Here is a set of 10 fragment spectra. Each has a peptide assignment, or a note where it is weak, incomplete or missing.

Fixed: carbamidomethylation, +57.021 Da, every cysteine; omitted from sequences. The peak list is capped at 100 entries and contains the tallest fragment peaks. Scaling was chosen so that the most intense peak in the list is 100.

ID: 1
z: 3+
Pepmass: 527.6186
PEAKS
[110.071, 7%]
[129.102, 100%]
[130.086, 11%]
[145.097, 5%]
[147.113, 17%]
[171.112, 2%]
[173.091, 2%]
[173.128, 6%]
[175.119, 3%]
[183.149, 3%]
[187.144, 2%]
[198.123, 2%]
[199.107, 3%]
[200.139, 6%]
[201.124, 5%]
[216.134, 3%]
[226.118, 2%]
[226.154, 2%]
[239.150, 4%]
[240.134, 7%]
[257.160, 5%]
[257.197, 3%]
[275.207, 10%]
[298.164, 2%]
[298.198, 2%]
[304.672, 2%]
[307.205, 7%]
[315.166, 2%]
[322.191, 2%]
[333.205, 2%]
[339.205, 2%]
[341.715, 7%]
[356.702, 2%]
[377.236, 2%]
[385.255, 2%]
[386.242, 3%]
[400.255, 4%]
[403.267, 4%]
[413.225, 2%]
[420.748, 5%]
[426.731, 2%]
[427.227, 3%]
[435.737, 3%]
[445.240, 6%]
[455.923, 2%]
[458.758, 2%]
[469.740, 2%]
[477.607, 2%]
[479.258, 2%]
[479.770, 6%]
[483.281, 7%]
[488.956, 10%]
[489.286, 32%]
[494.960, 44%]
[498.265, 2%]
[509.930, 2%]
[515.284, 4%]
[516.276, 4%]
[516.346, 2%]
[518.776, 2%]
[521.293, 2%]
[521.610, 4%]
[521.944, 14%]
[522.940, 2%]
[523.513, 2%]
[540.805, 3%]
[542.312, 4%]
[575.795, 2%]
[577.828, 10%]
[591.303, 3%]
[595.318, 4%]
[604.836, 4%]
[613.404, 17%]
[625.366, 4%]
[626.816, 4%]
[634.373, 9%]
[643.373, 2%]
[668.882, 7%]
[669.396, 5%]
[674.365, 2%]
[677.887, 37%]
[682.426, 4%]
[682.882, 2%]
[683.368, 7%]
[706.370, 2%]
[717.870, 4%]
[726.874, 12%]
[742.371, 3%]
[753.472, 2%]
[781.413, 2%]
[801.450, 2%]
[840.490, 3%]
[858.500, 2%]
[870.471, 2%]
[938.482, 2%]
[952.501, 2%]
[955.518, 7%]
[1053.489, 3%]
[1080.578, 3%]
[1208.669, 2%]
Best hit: KSLAKDSAS[+79.9663]PIQKK
Reliability: almost certain, 99%
Monoisotopic mass: 1579.8335 Da
Matched intensity: 72%
Protein: Treacle protein (Tcof1, O08784)
Species: Mus musculus
Order not shown by the fragments: S7-A8
Fragment annotation:
- 129.10: y1-H2O+
- 494.96: precursor-H3PO4+++
- 677.89: y13-H3PO4++
- 147.11: y1+
- 613.40: y5+
- 521.94: precursor-NH3+++
- 726.87: y13++
- 130.09: y1-NH3+
- 275.21: y2+
- 577.83: y11-H3PO4++
- 634.37: y12-H3PO4++
- 307.21: y5++
- 341.72: y6-H3PO4++
- 955.52: y9-H3PO4+
- 668.88: b13-H3PO4++
- 683.37: y12++
- 200.14: int(AK)
- 173.13: int(SL-CO)
- 201.12: int(SL)
- 420.75: y8-H3PO4++
- 257.16: int(QK)
- 521.61: precursor-H2O+++
- 400.26: b4+
- 626.82: y11++
- 542.31: y10-H3PO4++
- 717.87: b13++
- 403.27: y3+
- 604.84: b12-H3PO4++
- 682.43: y6-H3PO4+
- 625.37: b6-H2O+
- 540.81: b11-H3PO4++
- 386.24: y3-NH3+
- 840.49: y8-H3PO4+
- 199.11: b2-NH3+
- 435.74: b9-H3PO4++
- 591.30: y10++
- 216.13: b2+
- 1053.49: y9+
- 257.20: y2-H2O+
- 938.48: y8+
- 753.47: y7-H3PO4+
- 339.21: int(PIQ)
- 643.37: b6+
- 870.47: b9-H3PO4+
- 322.19: b6++
- 385.26: y3-H2O+
- 198.12: b2-H2O+
- 516.35: y4+
- 469.74: y8++
- 674.37: y12-H2O++
- 356.70: b7-H2O++
- 315.17: int(AKD)
- 1208.67: b12-H3PO4+
- 801.45: b8+
- 377.24: y7-H3PO4++

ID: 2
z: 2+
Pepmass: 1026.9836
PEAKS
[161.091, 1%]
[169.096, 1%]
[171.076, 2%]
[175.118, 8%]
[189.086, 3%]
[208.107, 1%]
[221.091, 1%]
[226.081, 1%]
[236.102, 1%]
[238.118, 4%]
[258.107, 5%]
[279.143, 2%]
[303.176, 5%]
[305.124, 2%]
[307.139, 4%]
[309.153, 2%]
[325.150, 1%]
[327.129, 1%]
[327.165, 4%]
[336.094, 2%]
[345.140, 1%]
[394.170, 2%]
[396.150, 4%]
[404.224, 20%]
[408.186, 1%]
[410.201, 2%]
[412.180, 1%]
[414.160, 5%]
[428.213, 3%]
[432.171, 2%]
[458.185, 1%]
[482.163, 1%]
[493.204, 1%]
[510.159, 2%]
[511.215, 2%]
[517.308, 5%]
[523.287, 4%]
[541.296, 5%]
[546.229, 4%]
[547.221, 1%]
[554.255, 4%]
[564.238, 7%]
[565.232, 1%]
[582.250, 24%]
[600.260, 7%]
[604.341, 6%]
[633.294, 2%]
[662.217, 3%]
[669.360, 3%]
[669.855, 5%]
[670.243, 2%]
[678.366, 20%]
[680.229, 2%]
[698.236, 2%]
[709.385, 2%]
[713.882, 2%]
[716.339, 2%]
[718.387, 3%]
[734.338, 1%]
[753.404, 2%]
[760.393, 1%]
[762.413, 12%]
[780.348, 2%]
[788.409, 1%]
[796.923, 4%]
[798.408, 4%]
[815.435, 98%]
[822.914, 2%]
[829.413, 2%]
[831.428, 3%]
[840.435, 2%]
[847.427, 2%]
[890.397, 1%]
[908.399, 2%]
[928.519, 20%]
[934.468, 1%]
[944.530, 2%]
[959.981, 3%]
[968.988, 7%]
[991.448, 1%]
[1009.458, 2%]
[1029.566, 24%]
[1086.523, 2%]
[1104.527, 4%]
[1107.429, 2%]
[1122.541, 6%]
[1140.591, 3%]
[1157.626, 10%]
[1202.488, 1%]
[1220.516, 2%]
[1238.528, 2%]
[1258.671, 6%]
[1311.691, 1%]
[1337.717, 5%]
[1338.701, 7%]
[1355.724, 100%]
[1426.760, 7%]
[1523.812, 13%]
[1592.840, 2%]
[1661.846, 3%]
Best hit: STSSS[+79.9663]PAPTQTLPNSITQR
Reliability: highly likely, 95%
Monoisotopic mass: 2051.9525 Da
Matched intensity: 75%
Protein: Treacle protein (Tcof1, O08784)
Species: Mus musculus
Order not shown by the fragments: S1-T2, S3-S5
Fragment annotation:
- 1355.72: y12+
- 815.44: y7+
- 1029.57: y9+
- 404.22: y3+
- 928.52: y8+
- 678.37: y12++
- 1523.81: y14+
- 762.41: y14++
- 1157.63: y10+
- 175.12: y1+
- 1426.76: y13+
- 600.26: b7-H3PO4+
- 1338.70: y12-NH3+
- 604.34: y5+
- 1258.67: y11+
- 541.30: int(PTQTL)
- 669.86: y12-NH3++
- 1337.72: y12-H2O+
- 258.11: b3-H2O+
- 517.31: y4+
- 303.18: y2+
- 796.92: y15-H3PO4++
- 798.41: y7-NH3+
- 327.17: int(PTQ)
- 669.36: y12-H2O++
- 718.39: y6+
- 428.21: int(PTQT)
- 189.09: b2+
- 1220.52: b12-H2O+
- 432.17: b5-H3PO4+
- 698.24: b7+
- 309.15: int(PTQ-H2O)
- 670.24: a7+
- 1238.53: b12+
- 840.44: y16-H3PO4++
- 171.08: b2-H2O+
- 680.23: b7-H2O+
- 1592.84: y15-H3PO4+
- 713.88: y13++
- 1107.43: b11-H2O+
- 336.09: int(S[+79.9663]PA)
- 753.40: y14-H2O++
- 169.10: int(PA)
- 161.09: a2+
- 345.14: b4-H2O+
- 934.47: y18-H3PO4++

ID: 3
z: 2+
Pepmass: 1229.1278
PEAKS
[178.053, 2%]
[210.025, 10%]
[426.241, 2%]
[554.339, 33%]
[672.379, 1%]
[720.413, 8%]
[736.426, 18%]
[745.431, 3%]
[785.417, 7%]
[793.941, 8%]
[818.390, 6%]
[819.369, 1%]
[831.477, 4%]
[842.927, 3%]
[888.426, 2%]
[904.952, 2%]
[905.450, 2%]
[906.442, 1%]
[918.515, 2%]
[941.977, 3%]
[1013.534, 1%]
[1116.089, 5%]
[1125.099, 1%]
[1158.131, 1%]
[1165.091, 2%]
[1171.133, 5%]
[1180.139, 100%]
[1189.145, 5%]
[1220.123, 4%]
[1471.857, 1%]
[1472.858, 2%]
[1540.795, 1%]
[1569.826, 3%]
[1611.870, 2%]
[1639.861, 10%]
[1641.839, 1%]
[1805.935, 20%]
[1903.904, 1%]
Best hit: unidentified

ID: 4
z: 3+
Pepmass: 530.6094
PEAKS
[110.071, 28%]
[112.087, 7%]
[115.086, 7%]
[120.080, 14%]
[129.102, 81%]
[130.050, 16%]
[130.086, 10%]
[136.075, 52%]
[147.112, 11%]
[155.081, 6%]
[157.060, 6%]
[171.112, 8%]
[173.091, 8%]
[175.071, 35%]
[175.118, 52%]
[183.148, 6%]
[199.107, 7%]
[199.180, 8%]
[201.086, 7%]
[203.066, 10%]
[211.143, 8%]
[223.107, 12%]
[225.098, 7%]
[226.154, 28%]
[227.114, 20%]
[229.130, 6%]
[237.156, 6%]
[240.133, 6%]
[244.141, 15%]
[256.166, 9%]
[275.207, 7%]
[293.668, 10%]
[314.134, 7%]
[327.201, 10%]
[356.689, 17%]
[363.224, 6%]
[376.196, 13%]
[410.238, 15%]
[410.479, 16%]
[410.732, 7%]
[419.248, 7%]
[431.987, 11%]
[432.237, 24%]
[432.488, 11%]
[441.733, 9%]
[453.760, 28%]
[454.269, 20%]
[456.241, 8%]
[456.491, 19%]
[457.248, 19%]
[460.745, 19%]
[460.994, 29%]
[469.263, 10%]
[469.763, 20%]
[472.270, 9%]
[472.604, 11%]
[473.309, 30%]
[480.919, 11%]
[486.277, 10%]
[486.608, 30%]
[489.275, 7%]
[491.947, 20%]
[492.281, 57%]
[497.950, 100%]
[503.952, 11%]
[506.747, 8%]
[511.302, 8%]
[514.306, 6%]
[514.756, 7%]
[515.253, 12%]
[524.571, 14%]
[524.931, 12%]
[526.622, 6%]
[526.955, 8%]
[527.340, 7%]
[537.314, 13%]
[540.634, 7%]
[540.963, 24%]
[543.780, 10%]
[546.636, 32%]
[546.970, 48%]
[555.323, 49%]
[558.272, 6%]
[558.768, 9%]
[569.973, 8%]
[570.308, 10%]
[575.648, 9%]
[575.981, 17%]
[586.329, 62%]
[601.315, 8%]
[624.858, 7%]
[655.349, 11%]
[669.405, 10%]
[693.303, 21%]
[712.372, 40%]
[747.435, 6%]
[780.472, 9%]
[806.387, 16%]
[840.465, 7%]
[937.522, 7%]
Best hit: SRPLTPKGS[+79.9663]PLSNR
Reliability: almost certain, 99%
Monoisotopic mass: 1588.8087 Da
Matched intensity: 33%
Protein: Serine/threonine-protein kinase VRK3 (Vrk3, Q8K3G5)
Species: Mus musculus
Order not shown by the fragments: S1-R2, P3-L4, P6-K7, S12-N13
Fragment annotation:
- 497.95: precursor-H3PO4+++
- 586.33: y5+
- 175.12: y1+
- 555.32: b5+
- 712.37: y7-H3PO4+
- 453.76: b9-H3PO4++
- 454.27: b4+
- 227.11: b2-NH3+
- 356.69: y7-H3PO4++
- 244.14: b2+
- 410.24: b8-H2O++
- 376.20: y3+
- 537.31: b5-H2O+
- 524.93: precursor-NH3+++
- 655.35: y6-H3PO4+
- 327.20: int(TPK)
- 469.26: y9-H3PO4++
- 293.67: y5++
- 780.47: b7+
- 410.73: b8-NH3++
- 489.28: y4+
- 419.25: b8++
- 624.86: y12-H3PO4++
- 840.47: y8-H3PO4+
- 937.52: y9-H3PO4+
- 112.09: R-NH3 immonium

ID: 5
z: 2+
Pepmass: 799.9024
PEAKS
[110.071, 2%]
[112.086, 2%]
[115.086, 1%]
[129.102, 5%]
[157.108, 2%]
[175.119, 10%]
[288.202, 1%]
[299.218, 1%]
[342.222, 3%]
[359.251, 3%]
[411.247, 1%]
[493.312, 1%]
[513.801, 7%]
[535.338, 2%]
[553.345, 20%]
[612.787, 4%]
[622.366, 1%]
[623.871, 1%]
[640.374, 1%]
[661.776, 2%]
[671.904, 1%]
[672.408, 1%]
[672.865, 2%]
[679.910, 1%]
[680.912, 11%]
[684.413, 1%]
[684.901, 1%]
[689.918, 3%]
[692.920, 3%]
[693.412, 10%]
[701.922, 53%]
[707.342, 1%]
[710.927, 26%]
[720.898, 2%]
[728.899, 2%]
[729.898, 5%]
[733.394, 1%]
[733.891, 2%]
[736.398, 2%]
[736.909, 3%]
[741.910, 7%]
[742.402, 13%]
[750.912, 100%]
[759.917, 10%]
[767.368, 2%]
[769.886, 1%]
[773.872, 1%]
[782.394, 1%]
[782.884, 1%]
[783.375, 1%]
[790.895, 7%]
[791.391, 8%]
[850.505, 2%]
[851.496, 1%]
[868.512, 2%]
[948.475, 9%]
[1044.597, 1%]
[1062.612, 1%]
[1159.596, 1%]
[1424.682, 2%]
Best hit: GKRS[+79.9663]LTRS[+79.9663]PPAIR
Reliability: more likely than not, 75%
Lower-ranked matches: GKRSLT[+79.9663]RS[+79.9663]PPAIR [less likely, 10%]; GKRS[+79.9663]LT[+79.9663]RSPPAIR [less likely, 10%]
Protein: Serine/arginine repetitive matrix protein 2 (Srrm2, Q8BTI8)
Species: Mus musculus
Fragment annotation under the best match:
- 750.91: precursor-H3PO4++
- 553.35: y5+
- 175.12: y1+
- 948.48: b8-H3PO4+
- 791.39: precursor-NH3++
- 790.90: precursor-H2O++
- 342.22: b3+
- 157.11: y1-H2O+
- 1424.68: b12+
- 112.09: R-NH3 immonium
- 1159.60: y10-H3PO4+
- 622.37: y6-H3PO4+
- 288.20: y2+
- 411.25: b4-H3PO4+
- 707.34: y11++

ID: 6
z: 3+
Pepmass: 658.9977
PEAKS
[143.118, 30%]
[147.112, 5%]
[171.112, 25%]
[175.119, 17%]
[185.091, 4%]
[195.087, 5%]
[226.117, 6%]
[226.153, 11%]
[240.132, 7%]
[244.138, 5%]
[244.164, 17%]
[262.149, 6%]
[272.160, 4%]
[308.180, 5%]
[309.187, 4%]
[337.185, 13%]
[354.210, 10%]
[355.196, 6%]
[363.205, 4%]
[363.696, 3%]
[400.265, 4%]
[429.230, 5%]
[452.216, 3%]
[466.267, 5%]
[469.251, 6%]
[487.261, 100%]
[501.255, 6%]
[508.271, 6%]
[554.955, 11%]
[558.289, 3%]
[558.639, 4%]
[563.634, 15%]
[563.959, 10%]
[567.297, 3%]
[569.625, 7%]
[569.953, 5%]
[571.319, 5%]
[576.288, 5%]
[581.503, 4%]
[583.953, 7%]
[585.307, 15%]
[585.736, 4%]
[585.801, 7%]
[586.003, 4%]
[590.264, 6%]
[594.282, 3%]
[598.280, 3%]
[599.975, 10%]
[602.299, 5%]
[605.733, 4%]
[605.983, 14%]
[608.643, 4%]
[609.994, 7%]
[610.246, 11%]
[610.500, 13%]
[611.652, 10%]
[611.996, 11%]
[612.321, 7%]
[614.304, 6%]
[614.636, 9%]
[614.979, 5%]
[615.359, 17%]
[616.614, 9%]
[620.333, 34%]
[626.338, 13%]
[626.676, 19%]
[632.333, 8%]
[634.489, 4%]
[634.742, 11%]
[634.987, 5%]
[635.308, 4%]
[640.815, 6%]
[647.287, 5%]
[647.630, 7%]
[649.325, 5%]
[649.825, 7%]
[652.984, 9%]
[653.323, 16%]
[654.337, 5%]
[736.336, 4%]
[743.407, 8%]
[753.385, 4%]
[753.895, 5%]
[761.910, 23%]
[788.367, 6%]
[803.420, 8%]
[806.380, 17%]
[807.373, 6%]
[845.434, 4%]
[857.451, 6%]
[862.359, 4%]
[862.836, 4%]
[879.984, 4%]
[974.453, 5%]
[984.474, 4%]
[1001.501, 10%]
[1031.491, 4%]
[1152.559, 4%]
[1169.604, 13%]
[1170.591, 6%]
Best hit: AVTT[+79.9663]PKQPAGSNQKPQSR
Reliability: almost certain, 98%
Monoisotopic mass: 1973.9684 Da
Matched intensity: 59%
Protein: Nucleolar and coiled-body phosphoprotein 1 (Nolc1, E9Q5C9)
Species: Mus musculus
Order not shown by the fragments: P5-K6, P15-Q16
Fragment annotation:
- 487.26: y4+
- 143.12: a2+
- 171.11: b2+
- 761.91: y14++
- 626.68: precursor-H3PO4+++ iso1
- 175.12: y1+
- 244.16: a3+
- 806.38: b7+
- 615.36: y5+
- 653.32: precursor-NH3+++
- 585.31: y11++
- 626.34: precursor-H3PO4+++
- 1169.60: y11+
- 226.15: int(PK)
- 354.21: int(PKQ)
- 1001.50: y9+
- 652.98: precursor-H2O+++
- 743.41: y6+
- 803.42: y15-H3PO4++
- 585.80: y11++ iso1
- 649.83: y12++ iso1
- 640.82: y12-NH3++
- 1170.59: y11+ iso1
- 857.45: y7+
- 355.20: b4-H3PO4+
- 226.12: int(QP)
- 262.15: y2+
- 501.26: y9++
- 788.37: b7-H2O+
- 807.37: b7+ iso1
- 469.25: y4-H2O+
- 576.29: y11-H2O++
- 649.33: y12++
- 308.18: y5++
- 974.45: b9+
- 753.90: y14-NH3++ iso1
- 244.14: y4++
- 429.23: y7++
- 602.30: y16+++
- 272.16: b3+
- 753.39: y14-NH3++
- 363.21: y6-H2O++
- 635.31: y17+++
- 1031.49: b10+
- 736.34: b14-NH3++
- 1152.56: y11-NH3+
- 984.47: y9-NH3+
- 452.22: b8++
- 363.70: y6-NH3++

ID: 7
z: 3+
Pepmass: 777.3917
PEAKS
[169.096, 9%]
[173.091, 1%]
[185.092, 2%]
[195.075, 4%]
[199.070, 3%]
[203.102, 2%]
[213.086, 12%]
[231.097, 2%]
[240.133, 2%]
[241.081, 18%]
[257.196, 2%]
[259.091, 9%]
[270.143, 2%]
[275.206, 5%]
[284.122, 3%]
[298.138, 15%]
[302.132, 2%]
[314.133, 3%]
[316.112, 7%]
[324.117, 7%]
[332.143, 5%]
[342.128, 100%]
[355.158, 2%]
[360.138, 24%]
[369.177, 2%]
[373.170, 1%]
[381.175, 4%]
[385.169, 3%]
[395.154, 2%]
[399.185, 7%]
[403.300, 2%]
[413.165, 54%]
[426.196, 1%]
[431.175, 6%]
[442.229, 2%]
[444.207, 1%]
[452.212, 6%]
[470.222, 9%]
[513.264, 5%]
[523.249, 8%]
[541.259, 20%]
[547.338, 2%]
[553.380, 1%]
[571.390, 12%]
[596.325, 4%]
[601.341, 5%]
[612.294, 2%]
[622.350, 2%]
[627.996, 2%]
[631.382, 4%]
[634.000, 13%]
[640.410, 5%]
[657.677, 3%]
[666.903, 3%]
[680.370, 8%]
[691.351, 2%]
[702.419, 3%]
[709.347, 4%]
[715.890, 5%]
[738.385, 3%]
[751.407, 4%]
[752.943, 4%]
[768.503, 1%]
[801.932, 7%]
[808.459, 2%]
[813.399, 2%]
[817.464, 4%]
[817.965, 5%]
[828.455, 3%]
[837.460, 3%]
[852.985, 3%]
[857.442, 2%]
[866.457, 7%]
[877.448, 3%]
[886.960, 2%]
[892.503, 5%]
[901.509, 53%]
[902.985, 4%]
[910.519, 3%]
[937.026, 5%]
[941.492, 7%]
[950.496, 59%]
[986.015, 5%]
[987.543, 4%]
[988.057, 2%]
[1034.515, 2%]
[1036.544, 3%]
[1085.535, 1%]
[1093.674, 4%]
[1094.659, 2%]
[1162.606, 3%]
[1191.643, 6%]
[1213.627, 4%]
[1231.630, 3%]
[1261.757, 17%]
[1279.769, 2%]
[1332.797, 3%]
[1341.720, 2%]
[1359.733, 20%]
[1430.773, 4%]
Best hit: [+42.0106]-SETAPAETAAPAPVEKS[+79.9663]PAKKK
Reliability: almost certain, 99%
Monoisotopic mass: 2329.1567 Da
Matched intensity: 79%
Protein: Histone H1.5 (H1-5, P43276)
Species: Mus musculus
Order not shown by the fragments: S1-E2, P5-E7, P11-A12, P13-K16, P18-A19
Fragment annotation:
- 342.13: b3-H2O+
- 950.50: y18++
- 413.17: b4-H2O+
- 901.51: y18-H3PO4++
- 360.14: b3+
- 1359.73: y12+
- 541.26: int(PAETAA)
- 241.08: b2-H2O+
- 1261.76: y12-H3PO4+
- 298.14: int(PAE)
- 571.39: y5+
- 259.09: b2+
- 470.22: int(PAETA)
- 169.10: int(AP)
- 680.37: y12++
- 801.93: y15++
- 399.19: int(ETAP)
- 941.49: y18-H2O++
- 431.18: b4+
- 1191.64: y10+
- 715.89: y13++
- 986.02: y19++
- 817.97: y16-H3PO4++ iso1
- 937.03: y19-H3PO4++
- 332.14: a3+
- 275.21: y2+
- 640.41: y6-H3PO4+
- 751.41: y14++
- 596.33: y10++
- 817.46: y16-H3PO4++
- 1430.77: y13+
- 752.94: y15-H3PO4++
- 631.38: y12-H3PO4++
- 987.54: y20-H3PO4++
- 1093.67: y10-H3PO4+
- 1332.80: y13-H3PO4+
- 284.12: int(ETA-H2O)
- 1036.54: y20++
- 657.68: y19+++
- 852.99: y17-H3PO4++
- 738.39: y6+
- 666.90: y13-H3PO4++
- 702.42: y14-H3PO4++
- 988.06: y20-H3PO4++ iso1
- 369.18: int(APAE)
- 622.35: int(PAPVEK)
- 547.34: y10-H3PO4++
- 257.20: y2-H2O+
- 302.13: int(ETA)
- 403.30: y3+
- 231.10: a2+
- 1341.72: y12-H2O+
- 240.13: int(APA)
- 1094.66: y10-H3PO4+ iso1
- 857.44: y16-H2O++
- 270.14: int(TAP)
- 691.35: y20+++
- 173.09: int(TA)
- 373.17: int(AETA)
- 768.50: y7-H3PO4+

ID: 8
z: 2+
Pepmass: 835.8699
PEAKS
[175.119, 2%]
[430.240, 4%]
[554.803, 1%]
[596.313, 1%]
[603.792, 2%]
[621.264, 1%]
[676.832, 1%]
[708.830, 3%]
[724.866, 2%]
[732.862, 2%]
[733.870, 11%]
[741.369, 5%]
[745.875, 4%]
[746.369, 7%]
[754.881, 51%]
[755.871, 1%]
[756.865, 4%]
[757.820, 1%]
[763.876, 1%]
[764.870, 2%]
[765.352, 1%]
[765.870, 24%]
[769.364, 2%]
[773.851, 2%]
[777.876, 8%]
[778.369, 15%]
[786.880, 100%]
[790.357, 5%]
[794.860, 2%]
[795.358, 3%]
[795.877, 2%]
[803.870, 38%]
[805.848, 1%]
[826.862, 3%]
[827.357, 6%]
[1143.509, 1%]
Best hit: no confident match

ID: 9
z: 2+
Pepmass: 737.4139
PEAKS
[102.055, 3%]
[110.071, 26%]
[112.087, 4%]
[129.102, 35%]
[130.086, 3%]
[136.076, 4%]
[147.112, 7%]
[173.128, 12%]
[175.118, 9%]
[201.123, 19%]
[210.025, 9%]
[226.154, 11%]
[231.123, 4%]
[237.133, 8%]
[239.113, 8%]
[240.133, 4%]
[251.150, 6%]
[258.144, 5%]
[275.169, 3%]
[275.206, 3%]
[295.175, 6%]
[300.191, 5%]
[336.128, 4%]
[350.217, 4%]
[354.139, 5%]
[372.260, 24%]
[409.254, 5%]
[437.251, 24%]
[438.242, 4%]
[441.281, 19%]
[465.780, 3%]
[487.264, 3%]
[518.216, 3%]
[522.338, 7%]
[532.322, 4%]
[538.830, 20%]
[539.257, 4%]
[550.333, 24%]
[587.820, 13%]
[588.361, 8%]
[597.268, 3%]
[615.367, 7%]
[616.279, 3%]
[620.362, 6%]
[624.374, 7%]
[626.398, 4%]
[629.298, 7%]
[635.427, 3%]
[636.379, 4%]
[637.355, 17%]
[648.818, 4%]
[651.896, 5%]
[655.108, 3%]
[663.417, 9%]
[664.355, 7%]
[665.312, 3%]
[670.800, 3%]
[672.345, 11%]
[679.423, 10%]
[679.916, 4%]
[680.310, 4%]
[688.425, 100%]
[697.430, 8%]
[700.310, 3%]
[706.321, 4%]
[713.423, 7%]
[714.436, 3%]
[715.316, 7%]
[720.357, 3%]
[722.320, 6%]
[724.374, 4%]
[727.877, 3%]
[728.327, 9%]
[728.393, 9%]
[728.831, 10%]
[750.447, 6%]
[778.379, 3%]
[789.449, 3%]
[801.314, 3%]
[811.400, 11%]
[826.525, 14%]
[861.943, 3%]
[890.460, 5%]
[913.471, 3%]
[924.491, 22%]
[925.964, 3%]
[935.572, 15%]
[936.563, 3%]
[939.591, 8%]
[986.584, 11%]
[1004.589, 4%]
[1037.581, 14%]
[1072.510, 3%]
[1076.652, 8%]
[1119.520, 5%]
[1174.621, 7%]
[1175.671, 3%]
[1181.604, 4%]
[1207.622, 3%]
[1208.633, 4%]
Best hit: TVVHLLSGKS[+79.9663]PKK
Reliability: almost certain, 99%
Monoisotopic mass: 1472.8116 Da
Matched intensity: 67%
Protein: Treacle protein (Tcof1, O08784)
Species: Mus musculus
Order not shown by the fragments: T1-V2, G8-K9
Fragment annotation:
- 688.43: precursor-H3PO4++
- 129.10: y1-H2O+
- 110.07: H immonium
- 437.25: b4+
- 550.33: b5+
- 372.26: y3+
- 924.49: y8+
- 538.83: y10-H3PO4++
- 441.28: y4-H3PO4+
- 201.12: b2+
- 637.36: y11++
- 935.57: b9+
- 1037.58: y9+
- 587.82: y10++
- 173.13: a2+
- 811.40: y7+
- 226.15: int(PK)
- 663.42: b6+
- 939.59: y9-H3PO4+
- 1076.65: y10-H3PO4+
- 237.13: int(VH)
- 588.36: y11-H3PO4++
- 615.37: b12-H3PO4++
- 713.42: y7-H3PO4+
- 1174.62: y10+
- 147.11: y1+
- 522.34: a5+
- 664.36: b12++
- 251.15: int(HL)
- 750.45: b7+
- 409.25: a4+
- 258.14: int(LSG)
- 300.19: b3+
- 240.13: int(LSG-H2O)
- 350.22: int(VHL)
- 626.40: y6-H3PO4+
- 1004.59: b10-H3PO4+
- 1181.60: b11-H2O+
- 532.32: b5-H2O+
- 539.26: y4+
- 724.37: y6+
- 936.56: b9+ iso1
- 714.44: y7-H3PO4+ iso1
- 275.21: y2+
- 789.45: b8-H2O+
- 635.43: a6+
- 130.09: y1-NH3+

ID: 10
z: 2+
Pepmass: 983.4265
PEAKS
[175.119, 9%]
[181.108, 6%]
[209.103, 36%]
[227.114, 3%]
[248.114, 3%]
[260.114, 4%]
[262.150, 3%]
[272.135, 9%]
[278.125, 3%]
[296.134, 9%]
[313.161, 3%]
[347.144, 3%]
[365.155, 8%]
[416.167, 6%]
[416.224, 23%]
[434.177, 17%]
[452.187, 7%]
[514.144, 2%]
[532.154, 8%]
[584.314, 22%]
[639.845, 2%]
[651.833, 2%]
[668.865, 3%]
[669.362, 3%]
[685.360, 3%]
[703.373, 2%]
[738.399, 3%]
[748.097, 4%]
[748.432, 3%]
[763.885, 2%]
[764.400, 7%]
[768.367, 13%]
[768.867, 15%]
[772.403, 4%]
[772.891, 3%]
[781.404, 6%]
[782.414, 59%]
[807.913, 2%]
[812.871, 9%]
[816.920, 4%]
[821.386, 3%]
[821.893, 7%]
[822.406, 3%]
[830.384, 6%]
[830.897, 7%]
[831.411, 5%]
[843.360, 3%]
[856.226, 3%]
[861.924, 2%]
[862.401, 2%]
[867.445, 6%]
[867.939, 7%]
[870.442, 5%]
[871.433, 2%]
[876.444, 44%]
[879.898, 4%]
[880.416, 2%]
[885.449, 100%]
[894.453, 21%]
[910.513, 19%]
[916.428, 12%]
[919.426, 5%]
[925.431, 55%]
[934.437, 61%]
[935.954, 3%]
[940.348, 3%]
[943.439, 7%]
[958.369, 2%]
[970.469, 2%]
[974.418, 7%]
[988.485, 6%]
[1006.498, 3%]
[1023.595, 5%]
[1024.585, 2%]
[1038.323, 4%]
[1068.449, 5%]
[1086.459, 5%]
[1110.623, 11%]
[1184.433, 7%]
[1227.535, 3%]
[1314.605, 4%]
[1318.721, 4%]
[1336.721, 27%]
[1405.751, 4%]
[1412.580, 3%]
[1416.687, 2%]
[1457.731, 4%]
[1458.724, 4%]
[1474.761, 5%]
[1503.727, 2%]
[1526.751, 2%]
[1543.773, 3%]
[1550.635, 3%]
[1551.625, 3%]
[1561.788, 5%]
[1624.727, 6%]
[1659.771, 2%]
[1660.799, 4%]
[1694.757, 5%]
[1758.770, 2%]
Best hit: HASS[+79.9663]S[+79.9663]PESLKPTPAPGSR
Reliability: highly likely, 95%
Monoisotopic mass: 1964.8394 Da
Matched intensity: 45%
Protein: Serine/arginine repetitive matrix protein 2 (Srrm2, Q8BTI8)
Species: Mus musculus
Order not shown by the fragments: H1-A2, P6-E7, P13-A14, P15-G16
Fragment annotation:
- 934.44: precursor-H3PO4++
- 782.41: y8+
- 209.10: b2+
- 1336.72: y13+
- 416.22: y4+
- 584.31: y6+
- 910.51: y9+
- 1110.62: y11+
- 296.13: b3+
- 175.12: y1+
- 365.16: b4-H3PO4+
- 532.15: b5-H3PO4+
- 830.90: y16-H3PO4++ iso1
- 1184.43: b10+
- 764.40: y8-H2O+
- 974.42: precursor-H2O++
- 181.11: a2+
- 830.38: y16-H3PO4++
- 1023.60: y10+
- 831.41: y16-H3PO4++ iso2
- 1086.46: b10-H3PO4+
- 1318.72: y13-H2O+
- 1405.75: y14-H3PO4+
- 1038.32: b9-H2O+
- 1660.80: y16-H3PO4+ iso1
- 669.36: y13++ iso1
- 685.36: y7+
- 278.13: b3-H2O+
- 668.87: y13++
- 1551.63: b14+ iso1
- 856.23: b7+
- 1550.64: b14+
- 262.15: y2+
- 703.37: y14-H3PO4++
- 1503.73: y14+
- 1024.59: y10+ iso1
- 1659.77: y16-H3PO4+
- 958.37: b9-H3PO4+

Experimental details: Material from Mus musculus was analysed. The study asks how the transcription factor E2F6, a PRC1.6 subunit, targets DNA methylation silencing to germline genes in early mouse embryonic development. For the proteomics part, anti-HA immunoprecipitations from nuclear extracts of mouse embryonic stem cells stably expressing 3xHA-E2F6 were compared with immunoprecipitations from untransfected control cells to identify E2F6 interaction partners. Measured on Q Exactive Plus.